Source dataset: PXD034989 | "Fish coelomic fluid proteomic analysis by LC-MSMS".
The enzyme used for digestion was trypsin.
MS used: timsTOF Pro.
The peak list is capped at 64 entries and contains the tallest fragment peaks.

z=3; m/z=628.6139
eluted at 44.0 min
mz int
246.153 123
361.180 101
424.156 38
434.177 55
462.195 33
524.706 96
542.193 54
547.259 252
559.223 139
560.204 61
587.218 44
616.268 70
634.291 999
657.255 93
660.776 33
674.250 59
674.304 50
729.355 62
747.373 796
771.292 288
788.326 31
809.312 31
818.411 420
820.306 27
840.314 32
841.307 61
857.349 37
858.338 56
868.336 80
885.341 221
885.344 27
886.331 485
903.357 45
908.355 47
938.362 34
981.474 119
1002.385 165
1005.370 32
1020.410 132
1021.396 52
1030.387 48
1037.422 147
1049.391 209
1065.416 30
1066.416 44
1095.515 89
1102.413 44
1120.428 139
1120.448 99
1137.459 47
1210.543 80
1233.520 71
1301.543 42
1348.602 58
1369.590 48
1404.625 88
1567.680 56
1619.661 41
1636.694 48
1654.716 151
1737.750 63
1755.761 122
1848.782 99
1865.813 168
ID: QTSYGHDNYALSWDAR 99%
Elemental formula: C82H114N24O28
Calculated mass: 1882.8234 Da
Matched intensity: 65%
Bond coverage: 14 of 15
Neutral mass: 1882.820 Da
Ions assigned: y2 at 246.153, y3 at 361.180, y4 at 547.259, y5 at 634.291, y6 at 747.373, y7 at 818.411, y8 at 981.474, y9 at 1095.515, y10 at 1210.543, y11^2 at 674.304, y12 at 1404.625, y13 at 1567.680, y14 at 1654.716, y15 at 1755.761, b8 at 903.357, b9 at 1066.416, b10 at 1137.459, y14-H2O at 1636.694, y15-H2O at 1737.750, b4-H2O at 462.195, b6-NH3 at 657.255, b8-H2O at 885.344, b8-NH3 at 886.331, b9-NH3 at 1049.391, b9-H2O^2 at 524.706, b10-NH3 at 1120.428, b11-NH3 at 1233.520, b12-NH3^2 at 660.776, internal GHDN at 424.156